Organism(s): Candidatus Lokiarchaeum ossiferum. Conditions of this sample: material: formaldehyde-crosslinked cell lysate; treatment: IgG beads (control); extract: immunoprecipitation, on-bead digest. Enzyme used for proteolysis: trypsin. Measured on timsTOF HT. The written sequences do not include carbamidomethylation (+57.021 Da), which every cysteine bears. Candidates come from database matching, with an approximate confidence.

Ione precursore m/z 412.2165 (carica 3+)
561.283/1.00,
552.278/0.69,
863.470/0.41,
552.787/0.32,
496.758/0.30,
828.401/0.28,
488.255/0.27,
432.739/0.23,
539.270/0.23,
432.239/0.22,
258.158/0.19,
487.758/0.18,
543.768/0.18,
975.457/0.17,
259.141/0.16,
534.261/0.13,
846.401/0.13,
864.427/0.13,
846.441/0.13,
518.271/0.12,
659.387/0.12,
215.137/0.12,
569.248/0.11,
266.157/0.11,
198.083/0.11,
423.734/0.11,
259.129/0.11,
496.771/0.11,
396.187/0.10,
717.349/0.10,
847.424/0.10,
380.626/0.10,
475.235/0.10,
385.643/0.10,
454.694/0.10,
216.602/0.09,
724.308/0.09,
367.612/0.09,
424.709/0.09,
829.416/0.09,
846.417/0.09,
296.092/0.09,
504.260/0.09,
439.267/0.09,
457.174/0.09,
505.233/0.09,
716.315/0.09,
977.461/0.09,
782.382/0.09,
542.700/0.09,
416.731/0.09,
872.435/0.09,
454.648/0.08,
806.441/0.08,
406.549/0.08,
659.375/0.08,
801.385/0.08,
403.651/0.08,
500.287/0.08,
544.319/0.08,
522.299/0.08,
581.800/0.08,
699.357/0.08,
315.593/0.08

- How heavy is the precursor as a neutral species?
  1233.628 Da, calculated as (m/z − 1.00728) × 3.

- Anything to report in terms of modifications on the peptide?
  No, none.

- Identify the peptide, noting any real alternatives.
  {"LEEGFNRIEK": 0.99}

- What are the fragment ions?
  [(659.387, "y5"), (806.441, "y6"), (863.470, "y7"), (432.239, "y7²⁺"), (496.758, "y8²⁺"), (561.283, "y9²⁺"), (846.417, "b7"), (259.129, "y2-NH3"), (846.441, "y7-NH3"), (423.734, "y7-NH3²⁺"), (487.758, "y8-H2O²⁺"), (488.255, "y8-NH3²⁺"), (552.278, "y9-H2O²⁺"), (828.401, "b7-H2O"), (215.137, "a2"), (406.549, "prec-NH3³⁺"), (432.739, "y7²⁺ 13C"), (847.424, "b7 13C")]

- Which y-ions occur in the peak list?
  y5, y6, y7, y8 and y9.